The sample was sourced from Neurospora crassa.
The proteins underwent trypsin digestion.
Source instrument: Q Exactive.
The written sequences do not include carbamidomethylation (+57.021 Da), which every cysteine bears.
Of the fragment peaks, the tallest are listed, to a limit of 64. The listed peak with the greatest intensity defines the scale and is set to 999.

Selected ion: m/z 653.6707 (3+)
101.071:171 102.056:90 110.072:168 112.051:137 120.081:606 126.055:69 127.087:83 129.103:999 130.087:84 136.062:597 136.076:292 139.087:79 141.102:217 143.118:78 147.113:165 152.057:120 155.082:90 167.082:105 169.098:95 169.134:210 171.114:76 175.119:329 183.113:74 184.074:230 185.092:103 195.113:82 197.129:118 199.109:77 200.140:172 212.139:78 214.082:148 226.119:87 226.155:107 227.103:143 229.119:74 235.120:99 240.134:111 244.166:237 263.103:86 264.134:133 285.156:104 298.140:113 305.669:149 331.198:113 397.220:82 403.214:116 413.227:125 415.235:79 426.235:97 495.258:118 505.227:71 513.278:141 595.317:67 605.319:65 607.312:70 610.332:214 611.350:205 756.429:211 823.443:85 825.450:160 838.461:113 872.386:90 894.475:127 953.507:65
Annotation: y1 +K (147.11) | y2 +P (244.17) | y3 +S (331.20) | y7 (756.43) | b2 +KA (200.14) | b4 +QS (415.24) | b6 +PV (611.35) | y1-H2O (129.10) | y1-NH3 (130.09) | y2-H2O (226.16) | y8-H3PO4 (825.45) | y8-H3PO4++ (413.23) | b2-NH3 (183.11) | b4-H2O (397.22) | b5-NH3 (495.26) | Imm-Q (101.07) | Imm-E (102.06)
Rank 1: KAQSPVPEAKS(ph)PTVQSPK
Assignment confidence: probable
Elemental formula: C82H140N23O30P | Share of listed intensity explained: 33% | Bonds covered: 7 of 17 | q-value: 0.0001 | From protein: S-adenosyl-L-methionine-dependent methyltransferase (NCU05832, V5IMW3) | Protein positions: 8-25 | Protein's organism: Neurospora crassa | Observed mass: 1957.990 Da